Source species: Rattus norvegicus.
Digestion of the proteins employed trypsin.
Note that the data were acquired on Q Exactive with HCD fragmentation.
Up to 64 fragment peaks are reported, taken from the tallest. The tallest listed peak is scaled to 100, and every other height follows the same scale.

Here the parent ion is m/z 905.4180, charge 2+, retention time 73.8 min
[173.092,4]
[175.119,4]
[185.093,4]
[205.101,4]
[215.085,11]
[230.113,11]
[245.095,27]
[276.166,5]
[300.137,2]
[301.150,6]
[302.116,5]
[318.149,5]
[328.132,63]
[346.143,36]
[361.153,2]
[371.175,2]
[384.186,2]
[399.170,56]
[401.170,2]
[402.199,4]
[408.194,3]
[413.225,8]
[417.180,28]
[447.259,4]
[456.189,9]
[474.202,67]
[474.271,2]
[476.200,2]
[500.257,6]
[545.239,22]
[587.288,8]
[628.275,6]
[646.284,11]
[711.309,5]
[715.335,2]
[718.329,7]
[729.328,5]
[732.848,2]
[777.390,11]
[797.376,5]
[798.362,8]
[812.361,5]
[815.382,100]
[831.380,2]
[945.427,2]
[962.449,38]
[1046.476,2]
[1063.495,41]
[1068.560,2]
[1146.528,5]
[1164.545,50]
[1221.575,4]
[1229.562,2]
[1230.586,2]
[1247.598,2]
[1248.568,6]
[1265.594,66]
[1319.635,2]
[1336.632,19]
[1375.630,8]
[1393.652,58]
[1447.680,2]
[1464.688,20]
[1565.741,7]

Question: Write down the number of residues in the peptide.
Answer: It contains 17 residues.

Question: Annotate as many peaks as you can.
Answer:
m/z 175.119: y(1) +R
m/z 276.166: y(2) +T
m/z 413.225: y(3) +H
m/z 500.257: y(4) +S
m/z 587.288: y(5) +S
m/z 718.329: y(6) +M
m/z 815.382: y(7) +P
m/z 962.449: y(8) +F
m/z 1063.495: y(9) +T
m/z 1164.545: y(10) +T
m/z 1265.594: y(11) +T
m/z 1336.632: y(12) +A
m/z 1393.652: y(13) +G
m/z 1464.688: y(14) +A
m/z 732.848: y(14)^2+
m/z 1565.741: y(15) +T
m/z 245.095: b(2) +[Acetyl]-AM
m/z 346.143: b(3) +T
m/z 417.180: b(4) +A
m/z 474.202: b(5) +G
m/z 545.239: b(6) +A
m/z 646.284: b(7) +T
m/z 797.376: y(7)-H2O
m/z 798.362: y(7)-NH3
m/z 945.427: y(8)-NH3
m/z 1046.476: y(9)-NH3
m/z 1146.528: y(10)-H2O
m/z 1248.568: y(11)-NH3
m/z 1375.630: y(13)-H2O
m/z 328.132: b(3)-H2O
m/z 399.170: b(4)-H2O
m/z 456.189: b(5)-H2O
m/z 628.275: b(7)-H2O
m/z 729.328: b(8)-H2O
m/z 318.149: a(3)
m/z 173.092: internal-TA
m/z 230.113: internal-TAG
m/z 301.150: internal-TAGA
m/z 361.153: internal-MTAG

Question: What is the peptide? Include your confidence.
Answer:
  [Acetyl]-AMTAGATTTFPMSSHTR (confidence 99%)

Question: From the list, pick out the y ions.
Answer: y1, y2, y3, y4, y5, y6, y7, y8, y9, y10, y11, y12, y13, y14 and y15.

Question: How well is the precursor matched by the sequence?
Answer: Compared with the calculated m/z (905.4166), the error amounts to +1.6 ppm.

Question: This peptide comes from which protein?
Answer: non-specific serine/threonine protein kinase (Stk38l, A0ABK0LVI7), residues 11 to 27.

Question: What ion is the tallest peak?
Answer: m/z 815.382: y(7), the last 7 residues (PMSSHTR), charge 1+.